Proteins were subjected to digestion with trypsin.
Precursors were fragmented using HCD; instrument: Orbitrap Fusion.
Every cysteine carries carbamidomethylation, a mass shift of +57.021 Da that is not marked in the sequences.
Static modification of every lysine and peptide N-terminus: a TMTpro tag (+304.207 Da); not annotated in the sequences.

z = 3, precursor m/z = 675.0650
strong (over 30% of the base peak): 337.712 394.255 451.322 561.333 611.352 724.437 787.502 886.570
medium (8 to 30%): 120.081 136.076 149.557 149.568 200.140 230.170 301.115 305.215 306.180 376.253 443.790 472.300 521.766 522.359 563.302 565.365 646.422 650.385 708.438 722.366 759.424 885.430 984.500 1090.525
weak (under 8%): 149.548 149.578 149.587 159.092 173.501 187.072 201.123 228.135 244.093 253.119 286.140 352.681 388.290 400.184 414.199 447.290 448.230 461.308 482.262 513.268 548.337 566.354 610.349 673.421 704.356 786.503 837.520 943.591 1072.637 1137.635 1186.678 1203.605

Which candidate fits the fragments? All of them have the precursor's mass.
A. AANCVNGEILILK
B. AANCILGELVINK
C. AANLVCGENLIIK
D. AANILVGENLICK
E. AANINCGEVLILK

D

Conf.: 99%
Ion assignments: 451.322 y1, 611.352 y2, 306.180 y2++, 724.437 y3, 837.520 y4, 1137.635 y7, 376.253 b1, 447.290 b2, 561.333 b3, 787.502 b5, 886.570 b6, 943.591 b7, 1072.637 b8, 1186.678 b9, 187.072 int(GE), 200.140 int(NI-CO), 228.135 int(NI), 244.093 int(EN), 286.140 int(VGE), 301.115 int(GEN), 400.184 int(VGEN), 414.199 int(GENL), 305.215 whole tag